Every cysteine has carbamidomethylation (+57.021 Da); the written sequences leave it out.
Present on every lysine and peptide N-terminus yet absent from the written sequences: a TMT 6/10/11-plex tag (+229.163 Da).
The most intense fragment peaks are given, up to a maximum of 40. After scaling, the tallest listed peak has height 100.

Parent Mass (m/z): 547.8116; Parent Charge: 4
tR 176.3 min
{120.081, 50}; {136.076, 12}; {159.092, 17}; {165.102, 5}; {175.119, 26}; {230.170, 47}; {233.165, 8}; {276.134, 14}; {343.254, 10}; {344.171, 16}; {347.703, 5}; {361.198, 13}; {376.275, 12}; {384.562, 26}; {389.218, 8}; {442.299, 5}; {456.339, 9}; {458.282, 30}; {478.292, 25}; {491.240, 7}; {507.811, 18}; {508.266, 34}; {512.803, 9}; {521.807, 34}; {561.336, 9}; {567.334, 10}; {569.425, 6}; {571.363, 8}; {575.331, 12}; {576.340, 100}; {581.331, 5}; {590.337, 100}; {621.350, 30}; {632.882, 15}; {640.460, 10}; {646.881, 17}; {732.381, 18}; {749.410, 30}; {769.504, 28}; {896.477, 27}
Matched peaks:
| m/z | ion |
|---|---|
| 175.119 | y1 +R |
| 361.198 | y2 +W |
| 508.266 | y3 +F |
| 621.350 | y4 +L |
| 749.410 | y5 +Q |
| 896.477 | y6 +F |
| 343.254 | b1 +I |
| 458.282 | b2 +D |
| 571.363 | b3 +L |
| 478.292 | b6 2+ +LRD |
| 521.807 | b7 2+ +S |
| 590.337 | b8 2+ +H |
| 646.881 | b9 2+ +I |
| 344.171 | y2-NH3 |
| 491.240 | y3-NH3 |
| 732.381 | y5-NH3 |
| 512.803 | b7-H2O 2+ |
| 581.331 | b8-H2O 2+ |
| 276.134 | int. FQ |
| 389.218 | int. IFQ |
| 120.081 | imm. F |
| 159.092 | imm. W |
| 230.170 | whole tag |
Top candidate: IDLLRDSHIFQLFWR
Est. probability: 99%
Modifications: only the fixed ones | Chemical formula: C101[13C]4H159N26[15N]O24 | Theoretical neutral mass: 2187.2156 Da | Cleavages seen: 12 of 14 | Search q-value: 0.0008 | Protein match: E3 ubiquitin-protein ligase RNF213 (RNF213, Q63HN8) | Protein's organism: Homo sapiens

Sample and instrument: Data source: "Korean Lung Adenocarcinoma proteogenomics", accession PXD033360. This sample is of Homo sapiens origin. Conditions of this sample: material: lung tissue; clinical group: never-smoker lung adenocarcinoma without EGFR or ALK alteration; extract: tryptic peptides, high-pH reversed-phase fraction, global proteome; fraction: 7. enzyme=trypsin. Run on Q Exactive, fragmented with HCD.